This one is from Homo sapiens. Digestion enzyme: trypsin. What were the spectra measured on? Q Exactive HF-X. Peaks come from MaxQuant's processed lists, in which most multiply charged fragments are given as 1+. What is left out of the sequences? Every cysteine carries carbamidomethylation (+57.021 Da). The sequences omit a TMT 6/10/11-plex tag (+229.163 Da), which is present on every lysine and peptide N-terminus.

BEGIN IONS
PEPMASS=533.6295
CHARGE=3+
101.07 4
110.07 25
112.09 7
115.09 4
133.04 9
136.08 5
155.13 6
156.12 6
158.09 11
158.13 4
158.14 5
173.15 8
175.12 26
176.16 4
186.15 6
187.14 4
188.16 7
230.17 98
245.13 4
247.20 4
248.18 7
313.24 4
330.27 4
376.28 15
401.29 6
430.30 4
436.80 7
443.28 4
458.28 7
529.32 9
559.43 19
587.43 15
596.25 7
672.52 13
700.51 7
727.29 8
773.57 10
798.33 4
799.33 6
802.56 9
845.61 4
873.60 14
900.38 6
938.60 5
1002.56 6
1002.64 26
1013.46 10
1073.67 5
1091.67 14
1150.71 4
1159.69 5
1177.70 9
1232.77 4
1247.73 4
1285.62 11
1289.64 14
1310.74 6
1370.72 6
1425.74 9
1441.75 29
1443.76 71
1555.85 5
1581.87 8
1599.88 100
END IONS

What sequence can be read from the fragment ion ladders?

In neutral form, the 3+ precursor at m/z 533.6295 has a mass of 1597.867 Da.

Here is the y series, read from the C-terminus and starting from water plus a proton (19.018):
y1 175.12: +156.10 = R
y ion 596.25: +421.13 = unidentified residues
y ion 727.29: +131.04 = M
y ion 798.33: +71.04 = A
From the last y ion up to MH+: 800.54 = unidentified residues

Reading from the N-terminal end, the b series starts at a proton (1.007):
b1 587.43: +586.42 = K(+229.16) with the terminal +229.16
b2 700.51: +113.08 = L/I
b ion 1177.70: +477.19 = unidentified residues
From the last b ion to the whole peptide (MH+ - H2O): 403.16 = unidentified residues

b 700.51 plus y 798.33 differs from the neutral mass plus two protons by 101.04 = T
b 1177.70 plus y 596.25 differs from the neutral mass plus two protons by 174.07 = a mass that would fit S + S
b 1177.70 plus y 175.12 differs from the neutral mass plus two protons by 247.06 = a mass that would fit C(+57.02) + S

Result: KLTAM{174.07}{247.06}R, incomplete where a mass is shown. L is written for L/I.

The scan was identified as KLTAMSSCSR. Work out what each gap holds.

174.07 = SS (calculated 174.064)
247.06 = C(+57.02)S (calculated 247.063)
Its calculated mass is 1597.869 Da, and the precursor gives 1597.867.

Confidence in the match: 99%
Marked peaks: 175.12 = y(1); 596.25 = y(5); 727.29 = y(6); 798.33 = y(7); 587.43 = b(1); 700.51 = b(2); 401.29 = b(3)++; 436.80 = b(4)++; 1177.70 = b(7); 158.09 = y(1)-NH3; 245.13 = y(2)-NH3; 1159.69 = b(7)-H2O; 559.43 = a(1); 672.52 = a(2); 773.57 = a(3); 112.09 = Imm-R-NH3; 133.04 = Imm-C(cam); 230.17 = intact tag